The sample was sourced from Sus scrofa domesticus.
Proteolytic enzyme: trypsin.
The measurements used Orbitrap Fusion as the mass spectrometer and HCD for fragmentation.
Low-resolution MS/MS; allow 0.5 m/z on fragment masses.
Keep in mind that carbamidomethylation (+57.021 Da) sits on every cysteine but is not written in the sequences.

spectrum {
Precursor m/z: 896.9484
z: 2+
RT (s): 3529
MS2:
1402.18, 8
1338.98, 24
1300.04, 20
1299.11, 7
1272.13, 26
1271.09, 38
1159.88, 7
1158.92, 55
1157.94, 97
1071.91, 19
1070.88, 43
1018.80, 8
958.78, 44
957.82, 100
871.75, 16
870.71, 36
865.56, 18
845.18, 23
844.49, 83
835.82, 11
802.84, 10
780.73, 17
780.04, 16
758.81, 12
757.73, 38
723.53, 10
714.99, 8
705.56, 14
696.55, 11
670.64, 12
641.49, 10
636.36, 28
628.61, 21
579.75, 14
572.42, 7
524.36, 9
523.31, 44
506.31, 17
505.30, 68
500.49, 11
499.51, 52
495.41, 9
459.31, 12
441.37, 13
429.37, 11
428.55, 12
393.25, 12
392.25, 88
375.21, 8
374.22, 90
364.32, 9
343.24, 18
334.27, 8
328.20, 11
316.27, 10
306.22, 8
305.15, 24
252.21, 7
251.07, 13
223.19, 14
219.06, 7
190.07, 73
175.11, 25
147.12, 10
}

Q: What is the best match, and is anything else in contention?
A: [Acetyl]-M[Oxidation]DSMLSLSLEEPVKR (0.99)

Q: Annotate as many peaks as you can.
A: 957.82 y8; 1157.94 y10; 374.22 b3-H2O; 392.25 b3; 190.07 b1; 505.30 b4-H2O; 1158.92 y10+i; 499.51 y4; 958.78 y8+i; 523.31 b4; 1070.88 y9; 1271.09 y11; 757.73 y6; 870.71 y7; 636.36 b5; 1272.13 y11+i; 175.11 y1; 305.15 b2; 628.61 y5; 1071.91 y9+i; 506.31 b4-H2O+i; 871.75 y7+i; 579.75 y10^2; 705.56 b6-H2O; 393.25 b3+i; 758.81 y6+i; 500.49 y4+i; 723.53 b6; 802.84 y14^2; 495.41 a4; 524.36 b4+i; 364.32 a3; 1402.18 y12; 375.21 b3-H2O+i; 1018.80 b9-H2O

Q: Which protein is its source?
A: Ectonucleotide pyrophosphatase/phosphodiesterase family member 3 (ENPP3, K7GMV8), residues 1 to 15 (shared; other genes: 15).

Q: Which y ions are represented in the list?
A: y1, y4, y5, y6, y7, y8, y9, y10, y11, y12 and y14.